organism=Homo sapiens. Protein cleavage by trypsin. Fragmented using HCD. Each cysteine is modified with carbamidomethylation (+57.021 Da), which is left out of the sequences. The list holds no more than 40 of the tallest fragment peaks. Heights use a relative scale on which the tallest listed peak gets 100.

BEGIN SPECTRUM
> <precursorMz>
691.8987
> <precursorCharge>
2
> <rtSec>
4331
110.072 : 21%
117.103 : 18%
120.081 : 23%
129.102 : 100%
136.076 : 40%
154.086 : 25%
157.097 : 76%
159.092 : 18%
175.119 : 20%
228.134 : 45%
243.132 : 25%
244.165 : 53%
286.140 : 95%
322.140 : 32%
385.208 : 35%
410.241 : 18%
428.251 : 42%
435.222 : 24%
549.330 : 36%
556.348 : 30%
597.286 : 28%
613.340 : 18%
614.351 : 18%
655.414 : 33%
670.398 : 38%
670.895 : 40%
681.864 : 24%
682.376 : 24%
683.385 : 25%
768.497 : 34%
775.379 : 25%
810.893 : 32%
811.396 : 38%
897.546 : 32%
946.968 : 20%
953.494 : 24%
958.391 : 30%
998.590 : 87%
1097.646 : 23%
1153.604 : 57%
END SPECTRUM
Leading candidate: [Carbamyl]-LEVTEIVKPSPK (prob. 0.99)
Monoisotopic mass: 1381.7817 Da
Mass error: +0.8 ppm
Bond coverage: 9 of 11
Taxon: Homo sapiens
Precursor neutral mass: 1381.783 Da
Order not shown by the fragments: P9-S10, P11-K12
Peak identities: 244.165 y2+; 428.251 y4+; 556.348 y5+; 655.414 y6+; 768.497 y7+; 897.546 y8+; 998.590 y9+; 1097.646 y10+; 549.330 y10++; 157.097 b1+; 286.140 b2+; 385.208 b3+; 410.241 y4-H2O+; 597.286 b5-H2O+; 129.102 a1+; 683.385 parent-NH3++; 243.132 int(EI)